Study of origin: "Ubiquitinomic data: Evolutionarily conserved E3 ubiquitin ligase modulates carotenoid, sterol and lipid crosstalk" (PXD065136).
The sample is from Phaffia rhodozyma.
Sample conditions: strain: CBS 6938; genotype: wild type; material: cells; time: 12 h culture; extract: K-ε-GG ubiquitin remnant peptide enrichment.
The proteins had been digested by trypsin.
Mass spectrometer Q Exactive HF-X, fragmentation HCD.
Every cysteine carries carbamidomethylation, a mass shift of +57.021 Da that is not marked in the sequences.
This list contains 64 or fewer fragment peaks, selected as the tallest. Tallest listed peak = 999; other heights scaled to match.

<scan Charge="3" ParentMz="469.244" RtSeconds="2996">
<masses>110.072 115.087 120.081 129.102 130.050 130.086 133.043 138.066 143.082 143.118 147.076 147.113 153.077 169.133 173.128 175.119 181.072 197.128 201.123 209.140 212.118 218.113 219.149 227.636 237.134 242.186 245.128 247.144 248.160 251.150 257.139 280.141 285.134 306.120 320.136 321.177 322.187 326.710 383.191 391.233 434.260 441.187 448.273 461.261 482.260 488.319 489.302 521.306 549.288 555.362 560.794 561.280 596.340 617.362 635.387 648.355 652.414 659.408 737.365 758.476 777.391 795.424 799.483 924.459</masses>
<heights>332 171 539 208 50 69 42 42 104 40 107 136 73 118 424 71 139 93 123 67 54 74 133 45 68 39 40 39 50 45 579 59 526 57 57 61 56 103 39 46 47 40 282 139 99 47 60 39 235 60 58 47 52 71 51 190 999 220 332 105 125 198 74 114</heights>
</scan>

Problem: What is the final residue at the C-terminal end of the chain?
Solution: Residue: lysine (K).

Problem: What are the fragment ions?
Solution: 120.081 is F immonium | 129.102 is y1-H2O | 130.086 is y1-NH3 | 133.043 is C(cam) immonium | 143.118 is a2 | 147.113 is y1 | 383.191 is b4 | 482.260 is b5 | 488.319 is y3 | 560.794 is y8 2+ | 617.362 is y4 | 777.391 is y5 | 924.459 is y6

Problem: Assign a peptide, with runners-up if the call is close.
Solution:
1. IGDPVFCEK[+114.0429]VK (confident)
Another precursor seems to contribute: AAFVDLSSK, 2+, precursor 469.25. Ions: 143.082 is b2 | 321.177 is y3 | 434.260 is y4 | 549.288 is y5 | 648.355 is y6 | 795.424 is y7